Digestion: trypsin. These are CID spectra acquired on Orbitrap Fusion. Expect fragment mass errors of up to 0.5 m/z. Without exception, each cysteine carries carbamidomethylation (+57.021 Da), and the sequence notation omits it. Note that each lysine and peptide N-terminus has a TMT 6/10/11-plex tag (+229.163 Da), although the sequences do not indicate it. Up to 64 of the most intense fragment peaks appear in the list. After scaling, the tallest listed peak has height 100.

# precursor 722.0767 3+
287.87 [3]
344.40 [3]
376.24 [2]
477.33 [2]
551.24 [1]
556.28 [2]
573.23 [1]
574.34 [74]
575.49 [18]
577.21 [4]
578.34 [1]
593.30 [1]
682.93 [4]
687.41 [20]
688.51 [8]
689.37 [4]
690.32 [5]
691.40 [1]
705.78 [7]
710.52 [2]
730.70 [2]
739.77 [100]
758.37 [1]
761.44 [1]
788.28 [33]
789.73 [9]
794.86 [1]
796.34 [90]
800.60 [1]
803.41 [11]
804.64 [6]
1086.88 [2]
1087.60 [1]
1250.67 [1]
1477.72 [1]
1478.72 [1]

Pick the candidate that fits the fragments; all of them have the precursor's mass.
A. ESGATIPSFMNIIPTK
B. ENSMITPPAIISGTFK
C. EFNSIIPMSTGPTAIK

(A)
Matched b and y ion counts: 11 for A, 4 for B and 2 for C.

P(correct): 99%
Peak annotations: y4(2+) (344.40), y1 (376.24), y2 (477.33), y3 (574.34), y3 isotope (575.49), b11(2+) (682.93), y4 (687.41), y4 isotope (688.51), b12(2+) (739.77), b6 (788.28), y12(2+) or b13(2+) (796.34), b10 (1250.67), b12 (1477.72)